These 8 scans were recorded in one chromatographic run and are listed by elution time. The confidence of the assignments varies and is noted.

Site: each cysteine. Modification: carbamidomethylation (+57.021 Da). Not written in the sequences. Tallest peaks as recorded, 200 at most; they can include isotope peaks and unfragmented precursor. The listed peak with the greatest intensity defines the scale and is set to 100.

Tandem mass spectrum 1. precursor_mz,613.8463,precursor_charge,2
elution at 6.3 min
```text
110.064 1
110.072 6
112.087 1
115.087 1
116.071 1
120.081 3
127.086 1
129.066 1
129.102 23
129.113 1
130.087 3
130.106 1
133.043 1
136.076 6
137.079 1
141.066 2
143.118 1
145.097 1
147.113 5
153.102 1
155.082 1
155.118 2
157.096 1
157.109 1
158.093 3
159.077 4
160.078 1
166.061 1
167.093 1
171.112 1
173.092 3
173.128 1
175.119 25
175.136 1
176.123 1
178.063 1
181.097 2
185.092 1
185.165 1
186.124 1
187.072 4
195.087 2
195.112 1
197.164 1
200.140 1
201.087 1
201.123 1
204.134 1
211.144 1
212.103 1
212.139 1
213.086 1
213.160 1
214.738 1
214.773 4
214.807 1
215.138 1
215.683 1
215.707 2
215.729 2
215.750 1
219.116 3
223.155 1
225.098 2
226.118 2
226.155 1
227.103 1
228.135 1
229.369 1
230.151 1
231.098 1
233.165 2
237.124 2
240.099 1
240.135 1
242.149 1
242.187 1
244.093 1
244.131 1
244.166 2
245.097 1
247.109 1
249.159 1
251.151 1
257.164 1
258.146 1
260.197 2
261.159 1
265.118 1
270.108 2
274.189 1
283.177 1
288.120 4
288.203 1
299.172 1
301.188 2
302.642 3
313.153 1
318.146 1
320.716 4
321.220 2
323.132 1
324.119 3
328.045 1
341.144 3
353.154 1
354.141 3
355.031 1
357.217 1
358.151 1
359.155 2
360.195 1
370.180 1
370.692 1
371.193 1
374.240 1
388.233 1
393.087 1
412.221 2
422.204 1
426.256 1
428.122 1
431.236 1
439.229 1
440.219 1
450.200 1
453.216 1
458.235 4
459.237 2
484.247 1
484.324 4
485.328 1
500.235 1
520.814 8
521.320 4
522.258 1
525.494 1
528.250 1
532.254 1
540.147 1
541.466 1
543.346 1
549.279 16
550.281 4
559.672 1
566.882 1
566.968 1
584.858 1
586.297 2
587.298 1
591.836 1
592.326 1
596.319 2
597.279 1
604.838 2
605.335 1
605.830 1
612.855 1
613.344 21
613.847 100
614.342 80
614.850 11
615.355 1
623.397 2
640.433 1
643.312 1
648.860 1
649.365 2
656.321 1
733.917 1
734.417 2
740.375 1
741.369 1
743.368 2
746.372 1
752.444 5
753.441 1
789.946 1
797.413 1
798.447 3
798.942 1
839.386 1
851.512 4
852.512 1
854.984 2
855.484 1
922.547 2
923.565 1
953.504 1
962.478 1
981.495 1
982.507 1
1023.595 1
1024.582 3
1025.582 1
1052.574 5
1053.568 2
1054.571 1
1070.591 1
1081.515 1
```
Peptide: GETAVERPLVR [fairly confident]
Chemical formula: C52H91N17O17
Calculated monoisotopic mass: 1225.6779 Da
Intensity explained: 38%
Backbone bonds with an ion: 7 of 10
Source protein: Protein disulfide-isomerase (LOC100846545, I1IMR6)
Neutral mass: 1225.678 Da
Order not fixed by the main ion series: G1-E2, V5-E6, P8-L9
Labelled peaks:
mz,ion
175.119,y1 +R
274.189,y2 +V
484.324,y4 +PL
320.716,y5^2 +R
520.814,y9^2
187.072,b2 +GE
288.120,b3 +T
359.155,b4 +A
743.368,b7 +VER
953.504,b9 +PL
1052.574,b10 +V
157.109,y1-H2O
158.093,y1-NH3
257.164,y2-NH3
623.397,y5-NH3
752.444,y6-NH3
851.512,y7-NH3
426.256,y7-NH3^2
922.547,y8-NH3
1023.595,y9-NH3
270.108,b3-H2O
341.144,b4-H2O
159.077,a2
1024.582,a10
604.838,parent-H2O^2
613.847,parent^2
112.087,R-NH3 immonium
129.113,R immonium
160.078,a2 M+1
176.123,y1 M+1
321.220,y5^2 M+1
485.328,y4 M+1
521.320,y9^2 M+1
605.335,parent-H2O^2 M+1
753.441,y6-NH3 M+1
852.512,y7-NH3 M+1
1025.582,a10 M+1
1053.568,b10 M+1
1054.571,b10 M+2

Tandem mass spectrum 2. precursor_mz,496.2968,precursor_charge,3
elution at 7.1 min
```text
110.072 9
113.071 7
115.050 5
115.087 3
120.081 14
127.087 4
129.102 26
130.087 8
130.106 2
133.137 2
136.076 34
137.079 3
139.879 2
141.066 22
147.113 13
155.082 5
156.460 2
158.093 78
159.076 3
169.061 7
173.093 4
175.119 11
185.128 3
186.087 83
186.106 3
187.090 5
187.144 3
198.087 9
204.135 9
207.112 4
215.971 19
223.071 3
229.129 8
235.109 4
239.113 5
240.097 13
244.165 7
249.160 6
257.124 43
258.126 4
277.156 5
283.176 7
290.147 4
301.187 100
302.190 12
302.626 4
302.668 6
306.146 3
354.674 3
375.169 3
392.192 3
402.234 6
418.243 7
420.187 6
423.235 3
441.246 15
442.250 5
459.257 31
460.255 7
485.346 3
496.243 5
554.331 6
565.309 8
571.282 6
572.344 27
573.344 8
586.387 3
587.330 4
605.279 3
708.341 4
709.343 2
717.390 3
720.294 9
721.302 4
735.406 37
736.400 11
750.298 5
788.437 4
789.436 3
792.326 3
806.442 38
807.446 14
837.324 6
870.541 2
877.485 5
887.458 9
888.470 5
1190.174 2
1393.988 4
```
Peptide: no reliable match
Neutral mass: 1485.869 Da

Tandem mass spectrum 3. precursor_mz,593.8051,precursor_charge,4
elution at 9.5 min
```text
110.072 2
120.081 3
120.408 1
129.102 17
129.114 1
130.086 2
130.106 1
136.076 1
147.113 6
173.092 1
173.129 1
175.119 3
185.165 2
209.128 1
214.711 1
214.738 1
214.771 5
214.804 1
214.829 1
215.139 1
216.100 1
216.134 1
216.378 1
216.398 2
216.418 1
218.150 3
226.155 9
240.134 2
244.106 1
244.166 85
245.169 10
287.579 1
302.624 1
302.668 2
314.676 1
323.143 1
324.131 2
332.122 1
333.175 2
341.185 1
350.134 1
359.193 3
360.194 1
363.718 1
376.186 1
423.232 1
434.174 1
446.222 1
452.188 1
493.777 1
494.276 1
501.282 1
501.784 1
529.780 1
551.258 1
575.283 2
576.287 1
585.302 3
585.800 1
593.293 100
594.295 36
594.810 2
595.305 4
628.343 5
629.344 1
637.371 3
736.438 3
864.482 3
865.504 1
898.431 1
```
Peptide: no reliable match
Neutral mass: 2371.191 Da

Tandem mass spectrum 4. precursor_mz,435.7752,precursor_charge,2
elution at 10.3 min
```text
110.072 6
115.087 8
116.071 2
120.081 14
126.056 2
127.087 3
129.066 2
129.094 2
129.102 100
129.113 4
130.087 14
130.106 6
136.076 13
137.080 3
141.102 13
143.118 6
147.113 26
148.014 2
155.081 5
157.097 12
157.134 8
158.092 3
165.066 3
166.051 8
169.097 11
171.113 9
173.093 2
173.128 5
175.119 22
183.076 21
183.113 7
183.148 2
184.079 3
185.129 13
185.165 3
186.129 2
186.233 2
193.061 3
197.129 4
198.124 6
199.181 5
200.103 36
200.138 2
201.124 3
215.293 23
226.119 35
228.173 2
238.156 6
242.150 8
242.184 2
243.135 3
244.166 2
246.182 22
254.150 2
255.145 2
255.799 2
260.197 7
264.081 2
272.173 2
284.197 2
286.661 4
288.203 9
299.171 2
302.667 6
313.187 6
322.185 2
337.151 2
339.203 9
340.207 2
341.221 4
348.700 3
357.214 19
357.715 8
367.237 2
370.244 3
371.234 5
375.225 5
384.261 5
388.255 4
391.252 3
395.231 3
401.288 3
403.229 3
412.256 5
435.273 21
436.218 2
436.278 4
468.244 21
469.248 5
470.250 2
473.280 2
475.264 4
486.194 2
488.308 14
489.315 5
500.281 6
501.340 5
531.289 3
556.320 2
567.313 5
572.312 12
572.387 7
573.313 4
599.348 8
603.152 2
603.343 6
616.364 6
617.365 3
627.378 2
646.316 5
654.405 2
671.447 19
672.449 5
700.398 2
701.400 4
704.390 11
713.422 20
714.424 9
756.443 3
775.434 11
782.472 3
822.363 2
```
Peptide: AQVALQLK [fairly confident]
Chemical formula: C39H71N11O11
Calculated monoisotopic mass: 869.5335 Da
Intensity explained: 28%
Backbone bonds with an ion: 6 of 7
Source protein: Glutathione S-transferase (LOC100822632, I1HNH0)
Neutral mass: 869.536 Da
Order not fixed by the main ion series: A1-Q2
Labelled peaks:
mz,ion
147.113,y1 +K
260.197,y2 +L
388.255,y3 +Q
501.340,y4 +L
671.447,y6 +VA
200.103,b2 +AQ
299.171,b3 +V
129.102,y1-H2O
130.087,y1-NH3
370.244,y3-H2O
371.234,y3-NH3
782.472,y7-NH3
183.076,b2-NH3
130.106,y1-H2O M+1
184.079,b2-NH3 M+1
672.449,y6 M+1

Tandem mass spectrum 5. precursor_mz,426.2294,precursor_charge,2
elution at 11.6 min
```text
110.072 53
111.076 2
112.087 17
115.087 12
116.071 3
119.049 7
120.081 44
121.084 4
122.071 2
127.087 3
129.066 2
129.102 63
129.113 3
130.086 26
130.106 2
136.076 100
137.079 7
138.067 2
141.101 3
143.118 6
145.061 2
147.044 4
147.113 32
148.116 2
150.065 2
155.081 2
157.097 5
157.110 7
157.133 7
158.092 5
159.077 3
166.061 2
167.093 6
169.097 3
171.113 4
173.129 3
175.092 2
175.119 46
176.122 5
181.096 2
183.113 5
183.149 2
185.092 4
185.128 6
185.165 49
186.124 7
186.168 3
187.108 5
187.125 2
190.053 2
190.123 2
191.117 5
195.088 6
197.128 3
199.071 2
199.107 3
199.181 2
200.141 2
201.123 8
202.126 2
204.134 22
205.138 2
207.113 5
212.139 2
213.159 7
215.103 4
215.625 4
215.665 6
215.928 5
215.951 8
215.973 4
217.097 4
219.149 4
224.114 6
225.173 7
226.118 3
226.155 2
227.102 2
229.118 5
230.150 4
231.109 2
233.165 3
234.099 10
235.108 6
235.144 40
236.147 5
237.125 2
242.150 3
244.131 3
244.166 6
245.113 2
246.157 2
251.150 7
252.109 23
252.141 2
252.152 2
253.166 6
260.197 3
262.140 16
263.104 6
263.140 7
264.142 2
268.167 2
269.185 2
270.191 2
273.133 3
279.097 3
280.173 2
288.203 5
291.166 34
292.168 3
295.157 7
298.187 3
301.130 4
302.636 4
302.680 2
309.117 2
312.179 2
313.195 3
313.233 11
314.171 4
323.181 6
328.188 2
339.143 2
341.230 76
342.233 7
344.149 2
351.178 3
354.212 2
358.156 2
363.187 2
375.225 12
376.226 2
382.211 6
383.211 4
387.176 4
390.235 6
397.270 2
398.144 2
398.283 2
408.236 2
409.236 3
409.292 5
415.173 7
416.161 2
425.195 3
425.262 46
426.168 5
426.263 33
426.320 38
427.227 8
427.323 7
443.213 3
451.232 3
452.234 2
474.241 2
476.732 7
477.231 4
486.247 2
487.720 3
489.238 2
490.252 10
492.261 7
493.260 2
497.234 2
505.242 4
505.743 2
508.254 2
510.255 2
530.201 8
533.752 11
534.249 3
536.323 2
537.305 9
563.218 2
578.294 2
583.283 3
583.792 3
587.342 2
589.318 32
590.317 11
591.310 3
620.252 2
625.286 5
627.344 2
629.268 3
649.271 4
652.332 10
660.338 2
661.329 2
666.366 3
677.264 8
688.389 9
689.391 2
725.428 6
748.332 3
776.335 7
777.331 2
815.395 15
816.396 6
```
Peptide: YVVDLDK [tentative]; else YVVDIDK [tentative]
Mass alone cannot separate the I and L versions.
Neutral mass: 850.444 Da
Labelled peaks, taking the likeliest candidate:
mz,ion
147.113,y1 +K
262.140,y2 +D
375.225,y3 +L
490.252,y4 +D
589.318,y5 +V
688.389,y6 +V
263.140,b2 +YV
129.102,y1-H2O
130.086,y1-NH3
244.131,y2-H2O
245.113,y2-NH3
235.144,a2
314.171,int(VVD)
328.188,int(VDL)
443.213,int(VDLD)
136.076,Y immonium
130.106,y1-H2O M+1
137.079,Y immonium M+1
148.116,y1 M+1
236.147,a2 M+1
264.142,b2 M+1
376.226,y3 M+1
590.317,y5 M+1
689.391,y6 M+1

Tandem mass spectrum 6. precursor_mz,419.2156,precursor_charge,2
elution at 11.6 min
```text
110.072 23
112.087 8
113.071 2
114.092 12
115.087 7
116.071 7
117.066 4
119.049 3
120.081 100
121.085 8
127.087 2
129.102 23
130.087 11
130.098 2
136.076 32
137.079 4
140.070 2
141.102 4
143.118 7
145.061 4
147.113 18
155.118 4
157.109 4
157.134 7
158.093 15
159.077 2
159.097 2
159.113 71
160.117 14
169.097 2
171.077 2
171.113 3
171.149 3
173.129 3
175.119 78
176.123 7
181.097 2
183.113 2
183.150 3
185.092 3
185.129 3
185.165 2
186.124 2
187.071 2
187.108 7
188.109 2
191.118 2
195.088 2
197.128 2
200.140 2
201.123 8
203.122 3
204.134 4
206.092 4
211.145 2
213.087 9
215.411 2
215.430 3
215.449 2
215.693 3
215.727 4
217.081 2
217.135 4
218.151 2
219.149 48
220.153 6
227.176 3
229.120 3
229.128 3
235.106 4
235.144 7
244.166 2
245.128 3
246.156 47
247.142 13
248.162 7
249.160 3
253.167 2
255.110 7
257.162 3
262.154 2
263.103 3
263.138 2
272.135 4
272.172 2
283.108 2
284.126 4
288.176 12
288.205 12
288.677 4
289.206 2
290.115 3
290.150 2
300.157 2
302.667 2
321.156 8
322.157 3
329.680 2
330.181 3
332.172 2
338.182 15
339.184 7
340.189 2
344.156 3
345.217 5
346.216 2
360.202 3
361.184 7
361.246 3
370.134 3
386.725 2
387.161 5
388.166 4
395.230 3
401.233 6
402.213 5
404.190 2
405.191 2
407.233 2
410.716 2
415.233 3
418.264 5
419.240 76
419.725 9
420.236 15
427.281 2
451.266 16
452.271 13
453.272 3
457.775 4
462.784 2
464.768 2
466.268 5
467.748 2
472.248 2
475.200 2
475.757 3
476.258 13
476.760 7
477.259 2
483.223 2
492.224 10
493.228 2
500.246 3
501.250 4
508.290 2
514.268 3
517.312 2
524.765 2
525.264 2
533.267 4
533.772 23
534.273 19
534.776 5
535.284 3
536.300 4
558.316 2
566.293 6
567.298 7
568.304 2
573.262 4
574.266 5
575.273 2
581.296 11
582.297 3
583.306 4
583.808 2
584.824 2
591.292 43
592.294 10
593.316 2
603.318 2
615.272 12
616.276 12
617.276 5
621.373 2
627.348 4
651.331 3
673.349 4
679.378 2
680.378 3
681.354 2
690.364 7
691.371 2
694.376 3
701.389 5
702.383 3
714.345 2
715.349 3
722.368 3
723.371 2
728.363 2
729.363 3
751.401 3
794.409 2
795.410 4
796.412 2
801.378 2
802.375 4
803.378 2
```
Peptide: FVVMDAR [fairly confident]
Chemical formula: C37H60N10O10S
Calculated monoisotopic mass: 836.4215 Da
Intensity explained: 31%
Backbone bonds with an ion: 6 of 6
Source protein: Uncharacterized protein (LOC100845393, I1ICZ4)
Neutral mass: 836.417 Da
Order not fixed by the main ion series: none
Labelled peaks:
mz,ion
175.119,y1 +R
246.156,y2 +A
361.184,y3 +D
492.224,y4 +M
591.292,y5 +V
690.364,y6 +V
247.142,b2 +FV
346.216,b3 +V
157.109,y1-H2O
158.093,y1-NH3
229.128,y2-NH3
344.156,y3-NH3
475.200,y4-NH3
574.266,b5-H2O
219.149,a2
112.087,R-NH3 immonium
120.081,F immonium
121.085,F immonium M+1
159.097,y1-NH3 M+1
176.123,y1 M+1
220.153,a2 M+1
493.228,y4 M+1
575.273,b5-H2O M+1
592.294,y5 M+1
691.371,y6 M+1

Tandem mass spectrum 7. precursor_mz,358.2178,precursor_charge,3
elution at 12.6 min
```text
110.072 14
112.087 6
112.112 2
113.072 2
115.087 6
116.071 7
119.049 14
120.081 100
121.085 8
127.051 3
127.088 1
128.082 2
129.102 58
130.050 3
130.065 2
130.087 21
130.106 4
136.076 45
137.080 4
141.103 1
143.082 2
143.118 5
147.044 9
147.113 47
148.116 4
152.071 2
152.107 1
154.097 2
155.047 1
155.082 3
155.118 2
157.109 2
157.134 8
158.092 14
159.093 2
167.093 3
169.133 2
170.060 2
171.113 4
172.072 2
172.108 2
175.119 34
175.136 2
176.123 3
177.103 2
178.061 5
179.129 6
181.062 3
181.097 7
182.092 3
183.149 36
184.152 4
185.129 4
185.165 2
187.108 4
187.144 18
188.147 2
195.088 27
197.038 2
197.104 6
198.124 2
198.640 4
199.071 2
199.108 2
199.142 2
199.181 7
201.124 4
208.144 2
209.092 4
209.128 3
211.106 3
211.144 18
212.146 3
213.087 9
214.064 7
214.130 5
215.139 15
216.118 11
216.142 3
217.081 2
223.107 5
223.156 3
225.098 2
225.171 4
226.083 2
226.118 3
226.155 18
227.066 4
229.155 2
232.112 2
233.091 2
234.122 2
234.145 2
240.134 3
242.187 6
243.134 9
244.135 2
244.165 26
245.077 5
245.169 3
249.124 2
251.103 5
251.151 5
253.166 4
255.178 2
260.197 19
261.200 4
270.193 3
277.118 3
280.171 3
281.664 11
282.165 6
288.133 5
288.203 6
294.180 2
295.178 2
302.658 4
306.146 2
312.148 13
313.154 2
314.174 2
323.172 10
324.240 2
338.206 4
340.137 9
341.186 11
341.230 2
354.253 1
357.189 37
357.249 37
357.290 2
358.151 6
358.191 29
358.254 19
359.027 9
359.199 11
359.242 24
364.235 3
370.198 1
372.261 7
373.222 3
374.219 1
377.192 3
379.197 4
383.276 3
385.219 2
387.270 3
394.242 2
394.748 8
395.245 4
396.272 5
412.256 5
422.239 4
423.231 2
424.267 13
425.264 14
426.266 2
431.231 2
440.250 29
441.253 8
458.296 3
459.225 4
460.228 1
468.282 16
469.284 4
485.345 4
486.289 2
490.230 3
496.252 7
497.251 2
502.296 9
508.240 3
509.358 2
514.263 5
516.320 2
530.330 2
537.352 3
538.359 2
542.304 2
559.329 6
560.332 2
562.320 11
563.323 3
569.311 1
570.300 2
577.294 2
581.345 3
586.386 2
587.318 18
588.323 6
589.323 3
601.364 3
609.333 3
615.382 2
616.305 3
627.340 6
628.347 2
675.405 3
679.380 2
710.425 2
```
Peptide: not identified
Neutral mass: 1071.632 Da

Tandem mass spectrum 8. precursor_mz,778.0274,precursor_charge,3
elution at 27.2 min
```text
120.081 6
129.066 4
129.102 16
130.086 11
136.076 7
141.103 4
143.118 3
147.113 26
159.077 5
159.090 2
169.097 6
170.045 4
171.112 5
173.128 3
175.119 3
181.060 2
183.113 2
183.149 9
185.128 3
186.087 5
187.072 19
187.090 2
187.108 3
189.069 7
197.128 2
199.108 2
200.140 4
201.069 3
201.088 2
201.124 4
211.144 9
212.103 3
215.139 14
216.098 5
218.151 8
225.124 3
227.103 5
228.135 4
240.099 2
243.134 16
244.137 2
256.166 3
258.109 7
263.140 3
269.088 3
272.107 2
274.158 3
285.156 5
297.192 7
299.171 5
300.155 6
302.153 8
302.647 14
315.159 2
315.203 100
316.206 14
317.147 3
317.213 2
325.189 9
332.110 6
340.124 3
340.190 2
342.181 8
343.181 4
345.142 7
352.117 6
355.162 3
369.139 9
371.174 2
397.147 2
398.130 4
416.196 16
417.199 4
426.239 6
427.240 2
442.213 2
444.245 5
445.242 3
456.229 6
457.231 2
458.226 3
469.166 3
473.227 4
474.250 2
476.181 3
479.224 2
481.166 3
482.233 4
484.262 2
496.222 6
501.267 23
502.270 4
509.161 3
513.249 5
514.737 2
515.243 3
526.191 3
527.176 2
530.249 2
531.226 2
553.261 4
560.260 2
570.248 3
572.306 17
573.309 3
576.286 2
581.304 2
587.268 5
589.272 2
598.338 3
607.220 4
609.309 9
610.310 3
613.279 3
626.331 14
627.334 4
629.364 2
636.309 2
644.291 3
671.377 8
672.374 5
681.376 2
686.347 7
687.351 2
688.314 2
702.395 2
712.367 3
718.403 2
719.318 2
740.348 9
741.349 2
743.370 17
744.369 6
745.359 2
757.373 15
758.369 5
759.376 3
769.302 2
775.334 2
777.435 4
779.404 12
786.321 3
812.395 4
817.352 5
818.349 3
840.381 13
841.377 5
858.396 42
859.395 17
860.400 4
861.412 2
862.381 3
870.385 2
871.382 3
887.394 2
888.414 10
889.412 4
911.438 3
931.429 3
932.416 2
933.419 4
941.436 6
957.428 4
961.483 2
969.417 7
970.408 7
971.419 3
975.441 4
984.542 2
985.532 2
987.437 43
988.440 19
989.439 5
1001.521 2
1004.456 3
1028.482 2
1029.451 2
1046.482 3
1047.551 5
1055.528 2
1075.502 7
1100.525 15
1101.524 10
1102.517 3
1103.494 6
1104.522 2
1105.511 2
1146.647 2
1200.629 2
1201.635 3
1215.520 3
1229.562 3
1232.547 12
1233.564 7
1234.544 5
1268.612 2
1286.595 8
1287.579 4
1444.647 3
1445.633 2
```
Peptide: none found
Neutral mass: 2331.060 Da

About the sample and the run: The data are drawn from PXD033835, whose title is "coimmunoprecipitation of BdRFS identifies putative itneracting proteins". The sample material stems from Brachypodium distachyon. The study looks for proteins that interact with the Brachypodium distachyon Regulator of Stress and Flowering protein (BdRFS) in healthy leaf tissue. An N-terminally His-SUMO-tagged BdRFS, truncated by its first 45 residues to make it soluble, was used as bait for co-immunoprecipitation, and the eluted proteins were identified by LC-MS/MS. Sample conditions: material: leaf; health: healthy; extract: co-immunoprecipitation eluate, in-gel trypsin digest. The sample was digested using trypsin. The measurements used Q Exactive HF as the mass spectrometer and HCD for fragmentation.